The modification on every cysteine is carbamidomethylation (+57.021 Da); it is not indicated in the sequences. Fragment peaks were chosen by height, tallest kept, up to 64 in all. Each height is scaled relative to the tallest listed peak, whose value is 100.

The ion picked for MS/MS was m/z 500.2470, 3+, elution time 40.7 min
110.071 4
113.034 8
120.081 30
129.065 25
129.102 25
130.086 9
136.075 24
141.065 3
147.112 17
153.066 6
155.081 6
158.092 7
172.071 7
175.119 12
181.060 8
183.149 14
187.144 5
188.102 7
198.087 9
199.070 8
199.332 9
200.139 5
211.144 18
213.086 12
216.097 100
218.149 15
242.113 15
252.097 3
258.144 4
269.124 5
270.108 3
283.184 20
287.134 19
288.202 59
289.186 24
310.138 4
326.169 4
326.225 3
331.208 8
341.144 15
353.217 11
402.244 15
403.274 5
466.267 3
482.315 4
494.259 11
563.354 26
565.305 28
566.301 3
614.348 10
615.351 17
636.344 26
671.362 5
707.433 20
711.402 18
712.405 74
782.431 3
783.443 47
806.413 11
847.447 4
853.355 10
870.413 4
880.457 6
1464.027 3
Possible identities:
* AGAGSATLSM[Oxidation]AYAGVR (0.85)
* another sequence or form (0.15)
Modifications: oxidation on M10; Elemental formula: C62H103N19O22S; Monoisotopic mass: 1497.7246 Da; Error: -3.6 ppm; Bonds covered: 7 of 15; Species: Schistosoma mansoni; Residues the ladder does not order: A1-G2, A3-L8, S9-M10, G14-V15
Peak annotations:
565.305  y5
636.344  y6
129.065  b2
136.075  imm. Y
402.244  y4
175.119  y1
806.413  y8-CH4SO
331.208  y3
158.092  y1-NH3
870.413  y8

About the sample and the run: The specimen is from Schistosoma mansoni. The sample: material: esophageal fragment of adult worm; time: adult, 45 days after mouse infection. The digest was prepared with trypsin. Instrument: Q Exactive HF.